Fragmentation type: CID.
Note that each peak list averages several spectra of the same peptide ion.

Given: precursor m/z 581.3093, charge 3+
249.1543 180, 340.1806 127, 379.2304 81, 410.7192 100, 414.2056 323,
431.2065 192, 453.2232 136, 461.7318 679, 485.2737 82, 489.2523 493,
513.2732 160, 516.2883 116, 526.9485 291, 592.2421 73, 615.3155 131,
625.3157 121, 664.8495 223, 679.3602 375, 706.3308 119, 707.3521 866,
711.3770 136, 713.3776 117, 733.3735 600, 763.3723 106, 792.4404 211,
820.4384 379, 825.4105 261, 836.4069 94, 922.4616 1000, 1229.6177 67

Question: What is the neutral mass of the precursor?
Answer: Take the m/z, subtract 1.00728, multiply what remains by 3, and you get 1740.906 Da.

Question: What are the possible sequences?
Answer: YIHVGHIPNEHNLAK
Match confidence: firm

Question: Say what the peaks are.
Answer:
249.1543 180 a2+, 340.1806 127 ?, 379.2304 81 ?, 410.7192 100 b7++, 414.2056 323 b3+,
431.2065 192 int(HVGH), 453.2232 136 y8-NH3++, 461.7318 679 y8++, 485.2737 82 a4+, 489.2523 493 y13+++,
513.2732 160 b4+, 516.2883 116 ?, 526.9485 291 y14+++, 592.2421 73 int(PNEHN), 615.3155 131 y11++,
625.3157 121 ?, 664.8495 223 y12++, 679.3602 375 a6+, 706.3308 119 b12++, 707.3521 866 b6+,
711.3770 136 y6+, 713.3776 117 ?, 733.3735 600 y13++, 763.3723 106 ?, 792.4404 211 a7+,
820.4384 379 b7+, 825.4105 261 y7+, 836.4069 94 ?, 922.4616 1000 y8+, 1229.6177 67 y11+